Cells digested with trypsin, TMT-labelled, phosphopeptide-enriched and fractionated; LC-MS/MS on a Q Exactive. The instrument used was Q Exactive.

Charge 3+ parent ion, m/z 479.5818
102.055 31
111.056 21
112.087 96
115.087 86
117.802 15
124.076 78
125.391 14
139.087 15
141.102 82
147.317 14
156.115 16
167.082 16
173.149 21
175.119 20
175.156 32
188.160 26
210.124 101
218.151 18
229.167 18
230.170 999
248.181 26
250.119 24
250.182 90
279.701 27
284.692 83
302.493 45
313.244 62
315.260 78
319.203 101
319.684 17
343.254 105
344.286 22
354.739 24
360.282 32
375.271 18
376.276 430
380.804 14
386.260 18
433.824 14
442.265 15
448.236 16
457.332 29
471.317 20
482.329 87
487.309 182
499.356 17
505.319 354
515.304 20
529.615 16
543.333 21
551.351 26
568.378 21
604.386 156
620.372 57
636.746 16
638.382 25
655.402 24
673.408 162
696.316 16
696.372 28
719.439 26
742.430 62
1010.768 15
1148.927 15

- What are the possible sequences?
  [TMT6plex]-IRS[Phospho]S[Phospho]VEK[TMT6plex], confident, 99%

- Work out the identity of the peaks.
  [(376.276, "y1"), (505.319, "y2"), (604.386, "y3"), (343.254, "b1"), (499.356, "b2"), (250.182, "b2(2+)"), (487.309, "y2-H2O"), (673.408, "y4-H3PO4"), (482.329, "b2-NH3"), (568.378, "b3-H3PO4"), (284.692, "b3-H3PO4(2+)"), (315.260, "a1"), (102.055, "Imm-E"), (112.087, "Imm-R-NH3"), (230.170, "cleaved tag")]

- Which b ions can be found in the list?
  b1 and b2.

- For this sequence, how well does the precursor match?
  m/z (calc) = 479.5820; error = -0.5 ppm.

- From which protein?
  Peptidyl-prolyl cis-trans isomerase G (PPIG, Q13427), residues 714 to 720.

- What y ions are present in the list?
  y1, y2 and y3.